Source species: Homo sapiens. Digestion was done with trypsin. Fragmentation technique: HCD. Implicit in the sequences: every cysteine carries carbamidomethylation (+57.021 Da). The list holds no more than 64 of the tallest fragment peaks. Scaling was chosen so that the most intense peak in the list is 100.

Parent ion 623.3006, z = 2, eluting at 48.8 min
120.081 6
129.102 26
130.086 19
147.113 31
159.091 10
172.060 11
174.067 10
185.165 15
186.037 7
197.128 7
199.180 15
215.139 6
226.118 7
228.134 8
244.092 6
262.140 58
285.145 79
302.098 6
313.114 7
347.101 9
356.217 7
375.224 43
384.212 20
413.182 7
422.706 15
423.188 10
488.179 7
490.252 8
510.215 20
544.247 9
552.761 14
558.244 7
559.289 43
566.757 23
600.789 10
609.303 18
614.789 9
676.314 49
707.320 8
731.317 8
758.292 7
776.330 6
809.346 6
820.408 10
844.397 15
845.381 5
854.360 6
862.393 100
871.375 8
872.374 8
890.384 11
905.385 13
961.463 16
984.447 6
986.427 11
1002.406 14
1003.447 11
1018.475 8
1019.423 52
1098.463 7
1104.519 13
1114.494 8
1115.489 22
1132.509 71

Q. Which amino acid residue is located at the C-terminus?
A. Lysine (K).

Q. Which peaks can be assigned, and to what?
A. 147.113 [y(1) +K], 262.140 [y(2) +D], 375.224 [y(3) +L], 490.252 [y(4) +D], 676.314 [y(6) +GE], 862.393 [y(7) +W], 961.463 [y(8) +V], 172.060 [b(1) +(+42.01)-E], 285.145 [b(2) +L], 384.212 [b(3) +V], 871.375 [b(7)], 129.102 [y(1)-H2O], 130.086 [y(1)-NH3], 423.188 [y(7)-NH3²⁺], 609.303 [b(5)-H2O], 356.217 [a(3)], 614.789 [precursor-NH3²⁺], 302.098 [int. GED], 488.179 [int. WGED], 159.091 [immonium W], 872.374 [b(7)+i]

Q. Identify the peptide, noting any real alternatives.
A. (+42.01)-ELVWGEDLDK - 90%